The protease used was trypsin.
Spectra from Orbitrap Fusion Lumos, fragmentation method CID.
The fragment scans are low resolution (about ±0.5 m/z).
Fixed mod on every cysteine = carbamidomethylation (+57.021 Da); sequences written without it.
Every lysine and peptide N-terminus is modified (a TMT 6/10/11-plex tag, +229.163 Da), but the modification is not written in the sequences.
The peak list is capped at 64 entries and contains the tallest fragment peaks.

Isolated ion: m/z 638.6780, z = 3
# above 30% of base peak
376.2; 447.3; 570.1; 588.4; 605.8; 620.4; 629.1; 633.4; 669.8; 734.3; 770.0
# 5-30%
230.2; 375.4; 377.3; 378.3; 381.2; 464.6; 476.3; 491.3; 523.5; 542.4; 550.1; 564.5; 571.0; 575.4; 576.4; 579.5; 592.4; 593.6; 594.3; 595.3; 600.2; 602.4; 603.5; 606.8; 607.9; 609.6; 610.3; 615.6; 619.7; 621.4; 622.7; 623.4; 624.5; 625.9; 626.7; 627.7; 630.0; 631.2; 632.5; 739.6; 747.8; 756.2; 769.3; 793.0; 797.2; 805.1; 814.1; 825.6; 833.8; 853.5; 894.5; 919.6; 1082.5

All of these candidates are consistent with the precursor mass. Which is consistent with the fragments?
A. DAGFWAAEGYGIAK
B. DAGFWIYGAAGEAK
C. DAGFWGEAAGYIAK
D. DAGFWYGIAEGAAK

B

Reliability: confident
Annotation:
- 376.2: y1
- 377.3: y1 13C
- 447.3: y2
- 570.1: b8++
- 576.4: y3
- 592.4: a4
- 602.4: b4-H2O
- 605.8: b9++
- 620.4: b4
- 621.4: b4 13C
- 633.4: y4
- 669.8: b11++
- 734.3: b12++
- 770.0: b13++
- 919.6: b6